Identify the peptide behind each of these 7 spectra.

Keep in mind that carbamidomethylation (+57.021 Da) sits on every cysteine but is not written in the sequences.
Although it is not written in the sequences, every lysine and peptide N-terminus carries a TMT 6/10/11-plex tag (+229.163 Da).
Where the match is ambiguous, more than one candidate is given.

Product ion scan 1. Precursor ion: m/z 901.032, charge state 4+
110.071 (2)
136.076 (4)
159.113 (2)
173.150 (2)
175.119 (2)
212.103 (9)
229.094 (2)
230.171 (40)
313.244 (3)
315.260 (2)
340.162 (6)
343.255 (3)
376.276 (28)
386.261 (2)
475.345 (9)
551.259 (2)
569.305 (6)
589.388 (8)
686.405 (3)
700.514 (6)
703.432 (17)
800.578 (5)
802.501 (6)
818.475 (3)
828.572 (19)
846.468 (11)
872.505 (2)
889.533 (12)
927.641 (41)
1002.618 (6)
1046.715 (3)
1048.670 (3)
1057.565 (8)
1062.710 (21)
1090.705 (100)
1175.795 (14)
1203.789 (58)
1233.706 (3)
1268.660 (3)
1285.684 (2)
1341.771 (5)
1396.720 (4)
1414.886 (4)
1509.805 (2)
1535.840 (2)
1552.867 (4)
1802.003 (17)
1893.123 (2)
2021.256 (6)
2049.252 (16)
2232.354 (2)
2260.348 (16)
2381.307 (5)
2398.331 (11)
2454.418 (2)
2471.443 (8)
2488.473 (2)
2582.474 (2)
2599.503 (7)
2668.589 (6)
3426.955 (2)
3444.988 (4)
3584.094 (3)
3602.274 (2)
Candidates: {"LKQVYIPNYNKPNPNQISVNNVK": 0.99}
Fragment annotation: imm. Y = 136.076 | int. PN = 212.103 | int. NN = 229.094 | whole tag = 230.171 | a1 = 315.260 | int. PNQ = 340.162 | b1 = 343.255 | y1 = 376.276 | y2 = 475.345 | int. PNPNQ = 551.259 | y3 = 589.388 | y4-NH3 = 686.405 | b2 = 700.514 | y4 = 703.432 | a3 = 800.578 | y5 = 802.501 | b3 = 828.572 | int. PNYNK = 846.468 | y6-NH3 = 872.505 | y6 = 889.533 | b4 = 927.641 | y7 = 1002.618 | a5 = 1062.710 | b5 = 1090.705 | a6 = 1175.795 | b6 = 1203.789 | y10 = 1341.771 | b8 = 1414.886 | y12-NH3 = 1535.840 | y12 = 1552.867 | a11 = 2021.256 | b11 = 2049.252 | a13 = 2232.354 | b13 = 2260.348 | y17-NH3 = 2381.307 | y17 = 2398.331 | b15-NH3 = 2454.418 | b15 = 2471.443 | b16-NH3 = 2582.474 | b16 = 2599.503

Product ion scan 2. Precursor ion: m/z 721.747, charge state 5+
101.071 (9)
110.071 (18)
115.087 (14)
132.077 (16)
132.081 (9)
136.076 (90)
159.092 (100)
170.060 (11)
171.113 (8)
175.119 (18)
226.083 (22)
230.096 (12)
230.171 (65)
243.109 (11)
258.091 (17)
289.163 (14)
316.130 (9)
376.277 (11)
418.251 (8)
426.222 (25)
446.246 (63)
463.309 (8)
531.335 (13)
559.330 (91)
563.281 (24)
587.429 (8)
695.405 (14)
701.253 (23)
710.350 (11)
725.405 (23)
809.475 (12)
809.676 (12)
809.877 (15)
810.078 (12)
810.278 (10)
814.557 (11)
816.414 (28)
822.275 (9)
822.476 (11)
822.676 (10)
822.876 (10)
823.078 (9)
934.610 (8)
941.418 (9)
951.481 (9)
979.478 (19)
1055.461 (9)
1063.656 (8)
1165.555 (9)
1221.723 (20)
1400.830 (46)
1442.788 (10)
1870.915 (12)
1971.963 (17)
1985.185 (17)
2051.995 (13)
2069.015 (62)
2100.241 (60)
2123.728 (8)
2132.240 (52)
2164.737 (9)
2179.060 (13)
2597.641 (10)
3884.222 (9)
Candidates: {"SEIPCYWENQPTGCQKLNCAFHHNR": 0.99}
Fragment annotation: imm. Q = 101.071 | imm. H = 110.071 | imm. Y = 136.076 | imm. W = 159.092 | y1 = 175.119 | int. PC-CO = 230.096 | whole tag = 230.171 | int. NQ = 243.109 | int. PC = 258.091 | y2 = 289.163 | int. WE = 316.130 | a2 = 418.251 | y3 = 426.222 | b2 = 446.246 | a3 = 531.335 | b3 = 559.330 | y4 = 563.281 | y5 = 710.350 | b5 = 816.414 | y7 = 941.418 | a6 = 951.481 | b6 = 979.478 | y8 = 1055.461 | b7 = 1165.555 | y13 = 1870.915 | y14 = 1971.963 | y15-NH3 = 2051.995 | y15 = 2069.015 | y16-H2O = 2179.060

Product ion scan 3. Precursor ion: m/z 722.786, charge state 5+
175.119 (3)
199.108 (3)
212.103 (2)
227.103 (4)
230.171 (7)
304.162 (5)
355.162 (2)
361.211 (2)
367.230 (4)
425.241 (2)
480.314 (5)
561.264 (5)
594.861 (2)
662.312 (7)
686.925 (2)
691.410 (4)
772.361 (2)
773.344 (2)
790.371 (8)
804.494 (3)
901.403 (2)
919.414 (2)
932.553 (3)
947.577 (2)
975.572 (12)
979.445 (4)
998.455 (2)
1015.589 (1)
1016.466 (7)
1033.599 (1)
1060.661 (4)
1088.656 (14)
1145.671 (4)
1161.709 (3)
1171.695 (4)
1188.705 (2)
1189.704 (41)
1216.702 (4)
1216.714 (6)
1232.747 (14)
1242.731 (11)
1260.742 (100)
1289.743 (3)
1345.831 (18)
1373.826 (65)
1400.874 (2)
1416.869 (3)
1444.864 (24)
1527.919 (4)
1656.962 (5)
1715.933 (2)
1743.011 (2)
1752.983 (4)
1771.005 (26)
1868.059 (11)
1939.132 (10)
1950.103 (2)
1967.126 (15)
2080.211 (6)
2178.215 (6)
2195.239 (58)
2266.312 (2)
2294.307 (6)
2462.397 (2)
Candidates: {"HLPNLQTHKENPVLDVVSNPEQTAGEER": 0.99}
Fragment annotation: y1 = 175.119 | whole tag = 230.171 | y2 = 304.162 | int. PEQ = 355.162 | b1 = 367.230 | int. PVLD = 425.241 | b2 = 480.314 | y5 = 561.264 | y6 = 662.312 | b4 = 691.410 | y7-H2O = 772.361 | y7-NH3 = 773.344 | y7 = 790.371 | b5 = 804.494 | y8-H2O = 901.403 | y8 = 919.414 | b6 = 932.553 | y9-H2O = 998.455 | b7-H2O = 1015.589 | y9 = 1016.466 | b7 = 1033.599 | b9 = 1527.919 | b10 = 1656.962 | a11 = 1743.011 | b11-H2O = 1752.983 | b11 = 1771.005 | b12 = 1868.059 | a13 = 1939.132 | b13-NH3 = 1950.103 | b13 = 1967.126 | b14 = 2080.211 | b15-NH3 = 2178.215 | b15 = 2195.239 | a16 = 2266.312 | b16 = 2294.307 | b18-H2O = 2462.397

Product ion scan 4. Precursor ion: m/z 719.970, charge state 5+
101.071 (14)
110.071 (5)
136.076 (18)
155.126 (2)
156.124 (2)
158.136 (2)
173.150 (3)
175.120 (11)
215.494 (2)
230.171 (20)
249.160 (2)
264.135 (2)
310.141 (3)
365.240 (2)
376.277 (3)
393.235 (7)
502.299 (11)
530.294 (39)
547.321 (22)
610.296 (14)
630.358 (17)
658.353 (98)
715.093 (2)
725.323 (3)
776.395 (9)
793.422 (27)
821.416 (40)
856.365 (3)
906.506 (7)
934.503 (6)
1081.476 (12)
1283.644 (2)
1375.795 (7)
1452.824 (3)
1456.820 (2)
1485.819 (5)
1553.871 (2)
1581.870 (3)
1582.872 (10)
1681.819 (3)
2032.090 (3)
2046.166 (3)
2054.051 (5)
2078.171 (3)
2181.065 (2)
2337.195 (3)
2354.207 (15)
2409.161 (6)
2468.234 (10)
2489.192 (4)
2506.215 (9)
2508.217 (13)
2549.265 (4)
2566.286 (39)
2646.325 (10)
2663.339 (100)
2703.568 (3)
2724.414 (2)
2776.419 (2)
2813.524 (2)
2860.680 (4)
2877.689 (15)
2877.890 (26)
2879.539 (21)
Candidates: {"YHQYIPPDQKGEKNEPQMDSNYAR": 0.99}
Fragment annotation: imm. Q = 101.071 | imm. H = 110.071 | imm. Y = 136.076 | y1 = 175.120 | whole tag = 230.171 | int. PPD = 310.141 | a1 = 365.240 | b1 = 393.235 | a2 = 502.299 | b2 = 530.294 | y5 = 610.296 | a3 = 630.358 | b3 = 658.353 | y6 = 725.323 | a4 = 793.422 | b4 = 821.416 | y7 = 856.365 | a5 = 906.506 | b5 = 934.503 | y9 = 1081.476 | y12 = 1681.819 | y17 = 2468.234

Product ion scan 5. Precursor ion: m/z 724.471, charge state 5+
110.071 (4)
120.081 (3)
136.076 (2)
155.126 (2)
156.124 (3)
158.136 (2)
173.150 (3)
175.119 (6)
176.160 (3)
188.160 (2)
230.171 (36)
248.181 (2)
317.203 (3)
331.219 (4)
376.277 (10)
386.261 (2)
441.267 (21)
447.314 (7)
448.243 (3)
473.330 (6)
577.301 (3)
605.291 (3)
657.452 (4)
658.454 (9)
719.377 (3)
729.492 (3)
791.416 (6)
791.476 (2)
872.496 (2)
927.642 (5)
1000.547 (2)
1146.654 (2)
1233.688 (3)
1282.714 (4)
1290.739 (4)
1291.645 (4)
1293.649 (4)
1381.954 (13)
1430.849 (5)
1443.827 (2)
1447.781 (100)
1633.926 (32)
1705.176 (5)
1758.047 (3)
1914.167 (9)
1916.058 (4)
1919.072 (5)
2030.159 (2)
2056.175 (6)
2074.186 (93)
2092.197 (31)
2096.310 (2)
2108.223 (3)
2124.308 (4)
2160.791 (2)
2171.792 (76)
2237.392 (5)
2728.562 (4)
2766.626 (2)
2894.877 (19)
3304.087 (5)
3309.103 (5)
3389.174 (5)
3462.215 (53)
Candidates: {"TTNNEKSPIIKPLIPKPKPK": 0.90}
Fragment annotation: whole tag = 230.171 | b1 = 331.219 | y1 = 376.277 | y2 = 473.330 | y4 = 927.642 | b6 = 1146.654 | b7 = 1233.688 | y6 = 1381.954 | b9 = 1443.827 | y9 = 1705.176 | b11 = 1914.167 | a13 = 2096.310 | b13 = 2124.308 | b14 = 2237.392

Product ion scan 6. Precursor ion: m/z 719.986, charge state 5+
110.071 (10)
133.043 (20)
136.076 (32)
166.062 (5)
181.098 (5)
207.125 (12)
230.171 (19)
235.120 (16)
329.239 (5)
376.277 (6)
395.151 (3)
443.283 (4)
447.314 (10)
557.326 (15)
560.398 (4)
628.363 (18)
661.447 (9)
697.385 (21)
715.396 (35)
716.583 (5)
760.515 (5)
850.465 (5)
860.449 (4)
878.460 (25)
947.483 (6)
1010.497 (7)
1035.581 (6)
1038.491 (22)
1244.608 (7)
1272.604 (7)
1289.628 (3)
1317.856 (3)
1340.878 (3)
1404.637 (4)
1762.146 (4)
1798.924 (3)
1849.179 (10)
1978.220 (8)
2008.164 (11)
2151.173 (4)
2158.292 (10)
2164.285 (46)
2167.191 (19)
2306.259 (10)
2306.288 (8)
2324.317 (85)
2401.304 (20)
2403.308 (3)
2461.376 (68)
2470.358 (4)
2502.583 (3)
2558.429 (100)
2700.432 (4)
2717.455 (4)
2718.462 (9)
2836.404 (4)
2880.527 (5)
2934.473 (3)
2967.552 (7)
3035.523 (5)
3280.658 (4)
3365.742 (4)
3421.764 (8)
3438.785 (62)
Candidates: {"VNNASYCPHCGEESSKAKEVTIAK": 0.99}
Fragment annotation: imm. H = 110.071 | imm. C(cam) = 133.043 | imm. Y = 136.076 | int. PH-CO = 207.125 | whole tag = 230.171 | int. PH = 235.120 | b1 = 329.239 | y1 = 376.277 | int. CPH = 395.151 | b2 = 443.283 | y2 = 447.314 | b3 = 557.326 | y3 = 560.398 | b4 = 628.363 | y4 = 661.447 | b5-H2O = 697.385 | b5 = 715.396 | precursor-NH3^5+ = 716.583 | y5 = 760.515 | a6 = 850.465 | b6-H2O = 860.449 | b6 = 878.460 | a7 = 1010.497 | b7 = 1038.491 | a9 = 1244.608 | b9 = 1272.604 | y8 = 1317.856 | y10 = 1762.146 | y11 = 1849.179 | y12 = 1978.220 | y14 = 2164.285 | y15-H2O = 2306.288 | y15 = 2324.317 | y16 = 2461.376 | y17 = 2558.429 | y18-H2O = 2700.432 | y18 = 2718.462 | b19 = 2836.404

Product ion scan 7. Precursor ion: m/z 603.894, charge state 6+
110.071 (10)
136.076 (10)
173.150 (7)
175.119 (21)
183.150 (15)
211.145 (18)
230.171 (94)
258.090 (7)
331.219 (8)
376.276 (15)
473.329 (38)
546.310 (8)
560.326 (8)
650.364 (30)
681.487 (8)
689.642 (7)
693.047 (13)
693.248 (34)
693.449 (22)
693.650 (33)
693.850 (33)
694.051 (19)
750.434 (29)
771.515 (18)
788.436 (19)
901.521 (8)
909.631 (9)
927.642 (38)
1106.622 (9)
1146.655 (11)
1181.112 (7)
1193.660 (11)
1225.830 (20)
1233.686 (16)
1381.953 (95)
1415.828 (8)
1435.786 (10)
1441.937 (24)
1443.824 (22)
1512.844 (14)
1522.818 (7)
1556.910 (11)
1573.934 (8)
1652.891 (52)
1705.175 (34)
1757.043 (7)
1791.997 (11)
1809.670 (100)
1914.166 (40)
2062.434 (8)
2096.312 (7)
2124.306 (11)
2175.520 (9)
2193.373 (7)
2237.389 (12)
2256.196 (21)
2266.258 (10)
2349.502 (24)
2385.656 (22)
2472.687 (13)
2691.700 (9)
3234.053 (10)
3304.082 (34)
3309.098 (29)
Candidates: {"TTNNEKSPIIKPLIPKPKPK": 0.99}
Fragment annotation: whole tag = 230.171 | b1 = 331.219 | y1 = 376.276 | y2 = 473.329 | b3 = 546.310 | int. PIIK = 681.487 | y4-H2O = 909.631 | y4 = 927.642 | b6 = 1146.655 | b7 = 1233.686 | y6 = 1381.953 | a9 = 1415.828 | b9 = 1443.824 | b10 = 1556.910 | y9 = 1705.175 | precursor^2+ = 1809.670 | b11 = 1914.166 | y10 = 2062.434 | a13 = 2096.312 | b13 = 2124.306 | y11 = 2175.520 | b14 = 2237.389 | y13 = 2385.656 | y14 = 2472.687 | b16 = 2691.700

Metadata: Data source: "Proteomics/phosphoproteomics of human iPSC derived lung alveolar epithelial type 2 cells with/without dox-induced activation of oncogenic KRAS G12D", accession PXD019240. Species: Homo sapiens. Enzyme used for proteolysis: trypsin. Data acquired on Q Exactive HF-X. Peaks come from MaxQuant's processed lists, in which most multiply charged fragments are given as 1+.